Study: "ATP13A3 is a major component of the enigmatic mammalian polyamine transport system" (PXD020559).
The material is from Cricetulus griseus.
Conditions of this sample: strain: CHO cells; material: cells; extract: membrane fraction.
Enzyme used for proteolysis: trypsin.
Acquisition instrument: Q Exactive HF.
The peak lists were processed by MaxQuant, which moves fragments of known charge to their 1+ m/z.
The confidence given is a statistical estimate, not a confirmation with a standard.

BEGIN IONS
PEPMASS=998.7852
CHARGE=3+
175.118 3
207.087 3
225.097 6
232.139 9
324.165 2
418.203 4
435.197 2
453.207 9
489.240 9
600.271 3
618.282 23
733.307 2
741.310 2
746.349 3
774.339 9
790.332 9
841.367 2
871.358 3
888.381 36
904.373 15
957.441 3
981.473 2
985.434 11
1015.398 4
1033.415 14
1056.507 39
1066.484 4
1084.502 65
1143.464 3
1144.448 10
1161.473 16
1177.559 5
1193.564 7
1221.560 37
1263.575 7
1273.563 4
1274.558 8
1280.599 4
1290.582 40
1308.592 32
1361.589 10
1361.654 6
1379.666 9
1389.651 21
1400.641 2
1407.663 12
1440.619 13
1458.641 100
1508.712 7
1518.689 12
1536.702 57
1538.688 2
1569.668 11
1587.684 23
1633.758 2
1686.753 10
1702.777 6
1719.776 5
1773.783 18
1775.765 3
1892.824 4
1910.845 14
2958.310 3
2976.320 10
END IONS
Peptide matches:
1. FPDREENPVHSVEPSIQENGDEAGEGR: very high
Modified residues: none
Calculated monoisotopic mass: 2993.3387 Da
Error: -1.7 ppm
Intensity explained: 94%
Cleavages seen: 20 of 26
Protein match: Vigilin (Hdlbp, G3H4V0)
Residues: 909-935
Measured neutral mass: 2993.334 Da
Order taken from the database: F1-E6, G24-E25
Fragment matches:
ion	m/z
y1	175.118
internal-HS-H2O	207.087
internal-HS	225.097
y2	232.139
internal-VHS	324.165
y4	418.203
internal-HSVE	453.207
y5	489.240
y6-H2O	600.271
y6	618.282
y7	733.307
internal-PDREEN	741.310
a6	746.349
b6	774.339
y8	790.332
b7-NH3	871.358
b7	888.381
y9	904.373
a8	957.441
b17^2	981.473
b8	985.434
y10-H2O	1015.398
y10	1033.415
a9	1056.507
b9-H2O	1066.484
b9	1084.502
y11-H2O	1143.464
y11-NH3	1144.448
y11	1161.473
a10	1193.564
b10	1221.560
y12	1274.558
a11	1280.599
b11-H2O	1290.582
b11	1308.592
y13	1361.589
a12	1379.666
b12-H2O	1389.651
b12	1407.663
y14-H2O	1440.619
y14	1458.641
a13	1508.712
b13-H2O	1518.689
b13	1536.702
y15-H2O	1569.668
y15	1587.684
b14	1633.758
y16	1686.753
b15-H2O	1702.777
y17	1773.783
y18-H2O	1892.824
y18	1910.845